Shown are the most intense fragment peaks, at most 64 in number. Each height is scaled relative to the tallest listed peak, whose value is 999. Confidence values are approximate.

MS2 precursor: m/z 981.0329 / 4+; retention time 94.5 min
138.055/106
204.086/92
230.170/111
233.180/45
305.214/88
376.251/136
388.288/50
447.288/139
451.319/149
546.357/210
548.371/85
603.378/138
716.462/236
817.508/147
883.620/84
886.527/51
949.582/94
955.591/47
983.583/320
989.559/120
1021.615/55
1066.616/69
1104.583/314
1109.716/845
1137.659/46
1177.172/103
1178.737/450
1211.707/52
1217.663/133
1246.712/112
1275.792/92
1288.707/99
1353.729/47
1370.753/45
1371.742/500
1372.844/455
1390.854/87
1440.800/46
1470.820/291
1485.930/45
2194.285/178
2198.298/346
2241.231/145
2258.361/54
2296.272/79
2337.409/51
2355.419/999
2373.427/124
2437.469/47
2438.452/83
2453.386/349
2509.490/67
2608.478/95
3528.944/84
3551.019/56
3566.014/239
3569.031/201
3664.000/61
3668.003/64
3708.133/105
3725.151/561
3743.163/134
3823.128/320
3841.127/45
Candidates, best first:
1. [TMTpro]-AAVGLTGNDIAT[Phospho]PPNK[TMTpro]ELPPS[Phospho]PEK[TMTpro]K[TMTpro] [fairly high]
Modified residues: a TMTpro tag on the N-terminus, phosphorylation on T12, a TMTpro tag on K16, phosphorylation on S21, a TMTpro tag on K24 and a TMTpro tag on K25
Formula: C144[13C]28H288N34[15N]8O55P2
Matched intensity: 50%
Bonds covered: 11 of 24
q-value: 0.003
From protein: Microtubule-associated protein 4 (Map4, Q5M7W5)
Neutral mass: 3920.102 Da
Annotation: y13-H3PO4 (2355.419); y4 (1109.716); y7-H3PO4 (1372.844); y5-H3PO4 (1178.737); y13 (2453.386); int PPNK[TMTpro]EL (983.583); y7 (1470.820); b5 (716.462); b3 (546.357); y1 (451.319); b6 (817.508); b2 (447.288); b4 (603.378); b1 (376.251); b18-H3PO4++ (1177.172); y6-H3PO4 (1275.792); cleaved tag (305.214); y2 (883.620); y12-H3PO4 (2258.361); int PNK[TMTpro]EL (886.527); y8-H3PO4 (1485.930); b12-H3PO4 (1370.753)

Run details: The sample derives from Rattus norvegicus. The sample: material: hippocampus; time: aged (70 weeks old at start); extract: phosphopeptide enrichment; tmt mix: ethanol gavage and water gavage rats; fraction: 11. Enzymatic digestion was performed using trypsin. Note that the instrument was Q Exactive HF.